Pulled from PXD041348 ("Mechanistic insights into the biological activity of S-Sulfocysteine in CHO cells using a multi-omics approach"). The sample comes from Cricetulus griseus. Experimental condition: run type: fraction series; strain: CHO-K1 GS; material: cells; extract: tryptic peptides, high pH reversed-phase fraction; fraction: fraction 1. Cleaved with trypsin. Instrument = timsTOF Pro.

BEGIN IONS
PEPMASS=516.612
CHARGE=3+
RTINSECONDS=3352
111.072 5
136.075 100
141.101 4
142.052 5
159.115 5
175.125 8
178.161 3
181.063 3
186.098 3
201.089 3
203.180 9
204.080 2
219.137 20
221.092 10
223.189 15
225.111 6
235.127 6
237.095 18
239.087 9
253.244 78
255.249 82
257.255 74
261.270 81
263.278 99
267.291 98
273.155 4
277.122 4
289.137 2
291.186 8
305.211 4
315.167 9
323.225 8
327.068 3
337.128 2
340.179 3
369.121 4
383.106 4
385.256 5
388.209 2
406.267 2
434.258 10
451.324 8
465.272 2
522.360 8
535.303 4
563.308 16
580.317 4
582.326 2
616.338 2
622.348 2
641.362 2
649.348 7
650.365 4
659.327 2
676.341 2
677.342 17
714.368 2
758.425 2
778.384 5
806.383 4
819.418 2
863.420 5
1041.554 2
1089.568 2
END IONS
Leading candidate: [TMTpro]-EENEGYAK[TMTpro]
Match confidence: firm
Close rivals: none
PTMs: a TMTpro tag on the N-terminus and a TMTpro tag on K8
Chemical formula: C55[13C]14H108N12[15N]4O23
Explained intensity: 20%
Bond coverage: 7 of 7
Marked peaks:
  136.075 imm(Y)
  406.267 a1+
  434.258 b1+
  451.324 y1+
  522.360 y2+
  535.303 a2+
  563.308 b2+
  649.348 a3+
  659.327 b3-H2O+
  677.342 b3+
  806.383 b4+
  863.420 b5+